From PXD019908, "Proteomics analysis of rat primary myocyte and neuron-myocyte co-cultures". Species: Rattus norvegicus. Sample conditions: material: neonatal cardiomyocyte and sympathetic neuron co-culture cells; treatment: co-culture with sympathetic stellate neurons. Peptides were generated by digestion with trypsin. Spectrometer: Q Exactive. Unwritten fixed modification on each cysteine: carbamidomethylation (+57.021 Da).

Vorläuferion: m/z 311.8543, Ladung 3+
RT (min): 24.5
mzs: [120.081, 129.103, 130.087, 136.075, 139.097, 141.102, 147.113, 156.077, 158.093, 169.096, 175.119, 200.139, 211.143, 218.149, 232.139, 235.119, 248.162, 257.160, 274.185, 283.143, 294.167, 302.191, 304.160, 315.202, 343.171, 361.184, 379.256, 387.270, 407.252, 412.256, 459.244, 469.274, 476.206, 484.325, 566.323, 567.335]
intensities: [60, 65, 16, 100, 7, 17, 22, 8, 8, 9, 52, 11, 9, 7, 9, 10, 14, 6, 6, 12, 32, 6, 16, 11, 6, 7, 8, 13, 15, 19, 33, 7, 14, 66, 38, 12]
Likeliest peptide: APAKPGPPAK
Assignment confidence: near certain, 99%
Calculated mass: 932.5444 Da; Precursor mass error: -3.5 ppm; Intensity explained: 30%; Cleavages seen: 7 of 9; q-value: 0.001; Protein: Nucleolar and coiled-body phosphoprotein 1 (Nolc1, P41777); Protein's organism: Rattus norvegicus; Measured neutral mass: 932.541 Da; Residues the ladder does not order: A1-P2, A3-K4
Explained peaks:
- y1-H2O, 129.10
- y1-NH3, 130.09
- a2, 141.10
- y1, 147.11
- b2, 169.10
- y2-H2O, 200.14
- y2, 218.15
- y3, 315.20
- y4, 412.26
- y5, 469.27
- y6, 566.32